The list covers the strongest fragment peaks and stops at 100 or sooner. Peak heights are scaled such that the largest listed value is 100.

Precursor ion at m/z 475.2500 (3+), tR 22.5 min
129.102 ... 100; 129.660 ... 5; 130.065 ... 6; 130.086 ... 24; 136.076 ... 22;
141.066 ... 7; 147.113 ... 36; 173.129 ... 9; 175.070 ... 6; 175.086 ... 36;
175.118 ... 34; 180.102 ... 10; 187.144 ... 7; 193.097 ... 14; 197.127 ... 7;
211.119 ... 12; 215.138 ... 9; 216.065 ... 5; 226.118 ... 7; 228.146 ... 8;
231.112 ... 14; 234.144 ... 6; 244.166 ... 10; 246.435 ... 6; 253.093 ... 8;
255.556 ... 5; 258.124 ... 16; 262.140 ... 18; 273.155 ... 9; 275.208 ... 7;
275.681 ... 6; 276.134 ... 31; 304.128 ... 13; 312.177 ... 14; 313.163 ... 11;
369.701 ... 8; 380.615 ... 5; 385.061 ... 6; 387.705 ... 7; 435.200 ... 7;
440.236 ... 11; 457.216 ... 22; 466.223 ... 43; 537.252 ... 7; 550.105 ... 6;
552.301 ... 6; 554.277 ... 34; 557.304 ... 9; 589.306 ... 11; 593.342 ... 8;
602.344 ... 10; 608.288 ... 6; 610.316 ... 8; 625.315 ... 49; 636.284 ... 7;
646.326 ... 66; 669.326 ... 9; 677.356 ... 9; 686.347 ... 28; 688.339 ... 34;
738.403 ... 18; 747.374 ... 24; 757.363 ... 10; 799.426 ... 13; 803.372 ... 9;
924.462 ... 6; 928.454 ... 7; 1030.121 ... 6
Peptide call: KGSLNGELANQHR [confident]
Modifications: none
Calculated monoisotopic mass: 1422.7328 Da
Precursor error: -3.2 ppm
Cleavages seen: 9 of 12
Taxon: Marchantia polymorpha
Neutral mass: 1422.728 Da
Order not shown by the fragments: K1-S3, L4-N5
Peak identities: 175.118: y1, 273.155: b3, 312.177: y2, 313.163: y5++, 369.701: y6++, 440.236: y3, 537.252: y4-NH3, 554.277: y4, 557.304: b6, 608.288: y5-NH3, 625.315: y5, 669.326: b7-NH3, 686.347: b7, 738.403: y6, 799.426: b8, 924.462: y8

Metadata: The sample material stems from Marchantia polymorpha. The proteins had been digested by trypsin. Mass spectrometer: Orbitrap Exploris 480. Fragmentation method: HCD.